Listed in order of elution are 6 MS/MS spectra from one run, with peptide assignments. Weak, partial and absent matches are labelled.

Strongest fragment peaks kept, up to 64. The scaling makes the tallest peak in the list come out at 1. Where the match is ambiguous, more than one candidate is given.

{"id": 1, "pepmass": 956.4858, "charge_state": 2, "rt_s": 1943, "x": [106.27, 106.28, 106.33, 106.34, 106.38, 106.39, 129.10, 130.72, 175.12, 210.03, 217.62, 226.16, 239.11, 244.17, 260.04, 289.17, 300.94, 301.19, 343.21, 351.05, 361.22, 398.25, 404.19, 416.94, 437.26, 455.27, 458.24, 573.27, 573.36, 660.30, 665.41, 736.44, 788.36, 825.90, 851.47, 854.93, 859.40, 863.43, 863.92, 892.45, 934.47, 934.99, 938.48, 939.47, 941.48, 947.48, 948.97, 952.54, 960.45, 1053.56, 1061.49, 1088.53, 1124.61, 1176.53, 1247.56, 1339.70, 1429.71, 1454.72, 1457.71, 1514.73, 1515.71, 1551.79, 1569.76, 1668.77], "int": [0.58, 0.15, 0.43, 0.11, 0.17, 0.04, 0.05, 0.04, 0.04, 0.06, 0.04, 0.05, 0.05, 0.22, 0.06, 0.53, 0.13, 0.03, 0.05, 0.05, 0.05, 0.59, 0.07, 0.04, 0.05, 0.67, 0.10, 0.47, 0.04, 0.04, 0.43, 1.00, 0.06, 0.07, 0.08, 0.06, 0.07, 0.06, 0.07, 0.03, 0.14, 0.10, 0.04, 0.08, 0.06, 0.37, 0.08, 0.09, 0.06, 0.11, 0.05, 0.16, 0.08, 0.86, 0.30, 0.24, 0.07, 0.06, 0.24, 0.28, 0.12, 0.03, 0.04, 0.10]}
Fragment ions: 244.17 is y2+ | 301.19 is y3+ | 398.25 is y4+ | 455.27 is y5+ | 665.41 is y7+ | 736.44 is y8+ | 851.47 is y9+ | 1124.61 is y12+ | 1339.70 is y14+ | 1454.72 is y15+ | 1569.76 is y16+ | 863.43 is y17++ | 343.21 is b3+ | 458.24 is b4+ | 573.27 is b5+ | 660.30 is b6+ | 788.36 is b7+ | 859.40 is b8+ | 960.45 is b9+ | 1061.49 is b10+ | 1176.53 is b11+ | 1247.56 is b12+ | 1457.71 is b14+ | 1514.73 is b15+ | 129.10 is y1-H2O+ | 226.16 is y2-H2O+ | 854.93 is y17-NH3++ | 825.90 is b17-H2O++ | 1429.71 is a14+ | 947.48 is precursor-H2O++
Suggested sequence: SVRDDSQATTDAPLGPGPK [high]

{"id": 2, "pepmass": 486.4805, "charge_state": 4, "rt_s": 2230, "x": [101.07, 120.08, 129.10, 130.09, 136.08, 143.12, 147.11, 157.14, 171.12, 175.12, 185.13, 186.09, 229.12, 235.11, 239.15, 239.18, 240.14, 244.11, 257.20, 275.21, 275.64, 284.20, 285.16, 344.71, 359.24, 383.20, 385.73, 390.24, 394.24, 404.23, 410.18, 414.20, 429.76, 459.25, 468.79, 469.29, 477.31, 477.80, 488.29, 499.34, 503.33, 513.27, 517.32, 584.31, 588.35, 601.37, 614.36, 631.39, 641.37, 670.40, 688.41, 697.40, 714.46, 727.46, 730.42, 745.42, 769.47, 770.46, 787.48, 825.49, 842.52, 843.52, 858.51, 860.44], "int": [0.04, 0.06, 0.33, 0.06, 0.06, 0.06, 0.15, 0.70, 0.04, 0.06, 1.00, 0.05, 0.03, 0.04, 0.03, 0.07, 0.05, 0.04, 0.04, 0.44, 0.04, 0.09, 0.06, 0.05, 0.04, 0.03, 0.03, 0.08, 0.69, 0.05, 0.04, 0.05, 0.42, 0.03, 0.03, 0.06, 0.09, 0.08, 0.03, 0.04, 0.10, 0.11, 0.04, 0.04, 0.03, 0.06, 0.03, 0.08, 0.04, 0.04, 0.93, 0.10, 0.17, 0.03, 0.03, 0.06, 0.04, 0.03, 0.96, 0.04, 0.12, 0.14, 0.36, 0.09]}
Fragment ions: 175.12 is y1+ | 459.25 is y3+ | 410.18 is b4+ | 101.07 is imm(Q) | 120.08 is imm(F)
Suggested sequence: TGHNPADFTSQNVDHFR [low]

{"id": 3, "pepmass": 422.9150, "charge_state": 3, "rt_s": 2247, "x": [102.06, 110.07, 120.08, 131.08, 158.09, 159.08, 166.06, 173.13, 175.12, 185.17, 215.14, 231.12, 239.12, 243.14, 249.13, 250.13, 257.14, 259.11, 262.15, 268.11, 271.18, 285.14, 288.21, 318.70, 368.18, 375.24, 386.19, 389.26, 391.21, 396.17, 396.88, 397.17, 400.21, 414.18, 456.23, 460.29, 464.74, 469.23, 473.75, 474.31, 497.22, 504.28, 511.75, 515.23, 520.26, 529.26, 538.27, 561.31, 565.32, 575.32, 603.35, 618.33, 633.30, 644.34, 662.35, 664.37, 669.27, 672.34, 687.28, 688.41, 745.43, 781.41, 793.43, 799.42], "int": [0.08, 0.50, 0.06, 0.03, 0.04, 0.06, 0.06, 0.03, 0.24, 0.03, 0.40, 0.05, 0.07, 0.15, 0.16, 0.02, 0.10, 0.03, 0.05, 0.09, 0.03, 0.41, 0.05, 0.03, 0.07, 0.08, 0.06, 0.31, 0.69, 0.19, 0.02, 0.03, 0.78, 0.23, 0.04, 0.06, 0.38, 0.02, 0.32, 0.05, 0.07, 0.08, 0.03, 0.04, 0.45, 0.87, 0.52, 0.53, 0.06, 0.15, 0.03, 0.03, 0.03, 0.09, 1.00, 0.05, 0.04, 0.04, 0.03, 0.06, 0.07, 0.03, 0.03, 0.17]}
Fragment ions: 175.12 is y1+ | 262.15 is y2+ | 375.24 is y3+ | 474.31 is y4+ | 603.35 is y5+ | 565.32 is b6+ | 793.43 is b8+ | 158.09 is y1-NH3+ | 102.06 is imm(E) | 110.07 is imm(H)
Suggested sequence: LIHGSGVEVLSR [fairly high]
Probable co-eluting peptide: TGLDTALR (2+, m/z 423.74): 159.08 is b2+ | 288.21 is y2+ | 460.29 is y4+ | 575.32 is y5+ | 688.41 is y6+ | 745.43 is y7+

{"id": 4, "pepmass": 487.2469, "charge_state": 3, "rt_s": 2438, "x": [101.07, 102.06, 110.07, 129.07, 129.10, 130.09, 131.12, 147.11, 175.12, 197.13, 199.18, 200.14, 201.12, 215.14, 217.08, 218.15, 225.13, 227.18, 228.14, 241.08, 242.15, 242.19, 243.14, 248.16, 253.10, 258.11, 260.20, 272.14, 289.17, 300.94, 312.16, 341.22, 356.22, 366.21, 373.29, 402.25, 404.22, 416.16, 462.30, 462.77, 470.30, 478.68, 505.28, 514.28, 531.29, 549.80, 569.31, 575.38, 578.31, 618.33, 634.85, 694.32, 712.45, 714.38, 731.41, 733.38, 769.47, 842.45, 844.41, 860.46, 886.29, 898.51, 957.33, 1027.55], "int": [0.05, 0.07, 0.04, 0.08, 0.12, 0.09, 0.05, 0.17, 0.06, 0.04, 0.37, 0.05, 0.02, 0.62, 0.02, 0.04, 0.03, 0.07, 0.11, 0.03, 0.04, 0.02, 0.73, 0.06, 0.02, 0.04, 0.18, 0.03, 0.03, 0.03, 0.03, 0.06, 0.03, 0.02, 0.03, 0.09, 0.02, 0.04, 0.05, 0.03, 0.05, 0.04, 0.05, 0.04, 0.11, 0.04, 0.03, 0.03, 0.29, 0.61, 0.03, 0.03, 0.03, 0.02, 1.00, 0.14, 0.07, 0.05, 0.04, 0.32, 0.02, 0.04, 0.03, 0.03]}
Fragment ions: 147.11 is y1+ | 260.20 is y2+ | 373.29 is y3+ | 462.77 is y8++ | 258.11 is b2+ | 129.10 is y1-H2O+ | 130.09 is y1-NH3+ | 242.19 is y2-H2O+ | 241.08 is b2-NH3+ | 886.29 is b7-NH3+ | 957.33 is b8-NH3+ | 478.68 is b8-H2O++ | 101.07 is a1+ | 102.06 is imm(E) | 110.07 is imm(H)
Suggested sequence: QEDYHDDAIILK [fairly high]
Probable co-eluting peptide: IEISELNR (2+, m/z 487.28): 175.12 is y1+ | 243.14 is b2+ | 289.17 is y2+ | 356.22 is b3+ | 402.25 is y3+ | 531.29 is y4+ | 618.33 is y5+ | 731.41 is y6+ | 860.46 is y7+

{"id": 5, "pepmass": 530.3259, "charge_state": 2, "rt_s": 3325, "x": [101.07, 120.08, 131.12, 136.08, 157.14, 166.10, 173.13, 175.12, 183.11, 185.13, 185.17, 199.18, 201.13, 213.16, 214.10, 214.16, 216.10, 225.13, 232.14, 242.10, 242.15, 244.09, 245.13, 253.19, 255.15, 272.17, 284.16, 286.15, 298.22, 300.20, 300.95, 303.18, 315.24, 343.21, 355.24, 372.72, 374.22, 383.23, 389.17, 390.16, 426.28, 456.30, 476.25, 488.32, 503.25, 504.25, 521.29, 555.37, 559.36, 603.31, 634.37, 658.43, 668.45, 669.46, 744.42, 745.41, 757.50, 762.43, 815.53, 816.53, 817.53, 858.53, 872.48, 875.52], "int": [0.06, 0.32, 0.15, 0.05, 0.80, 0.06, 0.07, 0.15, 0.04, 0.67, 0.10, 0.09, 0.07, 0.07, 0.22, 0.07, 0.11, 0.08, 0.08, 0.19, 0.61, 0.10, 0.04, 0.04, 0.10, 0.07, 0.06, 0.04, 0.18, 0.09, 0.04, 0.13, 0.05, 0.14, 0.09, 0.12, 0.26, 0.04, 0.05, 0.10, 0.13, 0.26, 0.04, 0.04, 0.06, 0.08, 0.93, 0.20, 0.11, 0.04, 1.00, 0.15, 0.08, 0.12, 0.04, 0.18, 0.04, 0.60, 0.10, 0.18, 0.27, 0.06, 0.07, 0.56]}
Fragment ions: 175.12 is y1+ | 232.14 is y2+ | 303.18 is y3+ | 374.22 is y4+ | 521.29 is y5+ | 634.37 is y6+ | 762.43 is y7+ | 875.52 is y8+ | 185.13 is b2+ | 298.22 is b3+ | 426.28 is b4+ | 286.15 is y3-NH3+ | 745.41 is y7-NH3+ | 157.14 is a2+ | 214.16 is internal LQ-CO | 242.15 is internal LQ | 355.24 is internal ILQ | 101.07 is imm(Q) | 120.08 is imm(F)
Suggested sequence: AILQIFAAGR [high]

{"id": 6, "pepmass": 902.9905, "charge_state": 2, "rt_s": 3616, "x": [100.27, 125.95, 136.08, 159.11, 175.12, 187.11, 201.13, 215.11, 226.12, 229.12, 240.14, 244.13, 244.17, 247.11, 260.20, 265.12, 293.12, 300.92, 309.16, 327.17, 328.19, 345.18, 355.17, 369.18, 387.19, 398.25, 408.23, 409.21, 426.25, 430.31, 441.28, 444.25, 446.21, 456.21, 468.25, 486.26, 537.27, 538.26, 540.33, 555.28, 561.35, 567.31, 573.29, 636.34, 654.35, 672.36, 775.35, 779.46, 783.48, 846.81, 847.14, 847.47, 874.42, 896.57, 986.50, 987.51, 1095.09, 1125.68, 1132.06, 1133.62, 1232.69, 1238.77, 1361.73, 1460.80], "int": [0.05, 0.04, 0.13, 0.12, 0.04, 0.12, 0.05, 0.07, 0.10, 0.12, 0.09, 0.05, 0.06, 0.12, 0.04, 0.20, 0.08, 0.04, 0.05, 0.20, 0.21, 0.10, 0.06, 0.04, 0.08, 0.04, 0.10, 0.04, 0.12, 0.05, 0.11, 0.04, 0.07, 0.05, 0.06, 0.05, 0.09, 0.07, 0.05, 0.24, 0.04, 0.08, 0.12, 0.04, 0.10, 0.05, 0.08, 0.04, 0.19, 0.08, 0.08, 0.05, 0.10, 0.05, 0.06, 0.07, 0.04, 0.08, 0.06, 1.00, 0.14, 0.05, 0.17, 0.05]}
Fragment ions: 260.20 is y2+ | 430.31 is y4+ | 561.35 is y5+ | 779.46 is y7+ | 1133.62 is y10+ | 567.31 is y10++ | 1232.69 is y11+ | 1361.73 is y12+ | 1460.80 is y13+ | 187.11 is b2+ | 244.13 is b3+ | 345.18 is b4+ | 444.25 is b5+ | 573.29 is b6+ | 672.36 is b7+ | 226.12 is b3-H2O+ | 327.17 is b4-H2O+ | 555.28 is b6-H2O+ | 654.35 is b7-H2O+ | 159.11 is a2+ | 201.13 is internal TV | 229.12 is internal VE | 328.19 is internal VEV | 355.17 is internal PQE | 387.19 is internal GTVE
Suggested sequence: SVGTVEVPQEAFMAVLK [high]

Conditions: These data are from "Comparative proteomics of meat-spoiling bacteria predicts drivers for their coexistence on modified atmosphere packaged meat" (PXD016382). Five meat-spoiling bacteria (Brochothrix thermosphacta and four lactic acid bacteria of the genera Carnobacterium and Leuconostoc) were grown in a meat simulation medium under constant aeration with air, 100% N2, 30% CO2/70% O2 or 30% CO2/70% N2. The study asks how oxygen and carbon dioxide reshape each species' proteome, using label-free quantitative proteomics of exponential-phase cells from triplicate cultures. Proteins were cut into peptides with trypsin. Which instrument and fragmentation? Q Exactive HF-X and HCD.